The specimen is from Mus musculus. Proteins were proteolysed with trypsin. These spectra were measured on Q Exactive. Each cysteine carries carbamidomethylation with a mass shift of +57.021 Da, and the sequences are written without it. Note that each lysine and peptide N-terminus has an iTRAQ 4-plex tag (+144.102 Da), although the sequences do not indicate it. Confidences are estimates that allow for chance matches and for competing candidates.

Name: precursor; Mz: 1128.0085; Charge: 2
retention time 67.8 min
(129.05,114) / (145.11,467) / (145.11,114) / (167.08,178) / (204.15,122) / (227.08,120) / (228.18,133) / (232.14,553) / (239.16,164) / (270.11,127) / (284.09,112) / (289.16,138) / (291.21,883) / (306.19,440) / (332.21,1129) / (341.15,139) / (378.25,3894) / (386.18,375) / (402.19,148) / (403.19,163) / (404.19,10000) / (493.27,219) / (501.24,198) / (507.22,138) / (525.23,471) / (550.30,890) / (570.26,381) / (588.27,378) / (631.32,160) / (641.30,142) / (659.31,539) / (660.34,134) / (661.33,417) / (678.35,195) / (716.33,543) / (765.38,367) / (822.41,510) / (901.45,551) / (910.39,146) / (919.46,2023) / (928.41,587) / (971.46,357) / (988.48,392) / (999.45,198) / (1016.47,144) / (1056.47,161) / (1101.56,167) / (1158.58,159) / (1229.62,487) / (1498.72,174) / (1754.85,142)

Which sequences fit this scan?
SGDPSAGPDAGLS[+79.9663]PGSQGDSK, probability 99%

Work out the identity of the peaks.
{"whole tag": 145.11, "a1": 204.15, "b1": 232.14, "internal GDP": 270.11, "b2": 289.16, "y1": 291.21, "internal AGPD": 341.15, "y2": 378.25, "b3-H2O": 386.18, "b3": 404.19, "y3": 493.27, "b4": 501.24, "internal PSAGPD": 525.23, "y4": 550.30, "b5-H2O": 570.26, "b5": 588.27, "a6": 631.32, "b6-H2O": 641.30, "b6": 659.31, "y5-H2O": 660.34, "y5-NH3": 661.33, "y5": 678.35, "b7": 716.33, "y6": 765.38, "y7": 822.41, "y8-H2O": 901.45, "b9-H2O": 910.39, "y8": 919.46, "b9": 928.41, "a10": 971.46, "y9-H3PO4": 988.48, "b10": 999.45, "b11": 1056.47, "y10-H3PO4": 1101.56, "y11-H3PO4": 1158.58, "y12-H3PO4": 1229.62, "y15-H3PO4": 1498.72}

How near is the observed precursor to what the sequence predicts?
Calculated m/z 1128.0070 implies an error of +1.3 ppm.

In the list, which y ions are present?
y1, y2, y3, y4, y5, y6, y7 and y8.

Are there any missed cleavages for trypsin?
None.

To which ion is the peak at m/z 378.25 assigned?
That peak, m/z 378.25, is y2: the last 2 residues (SK), charge 1+.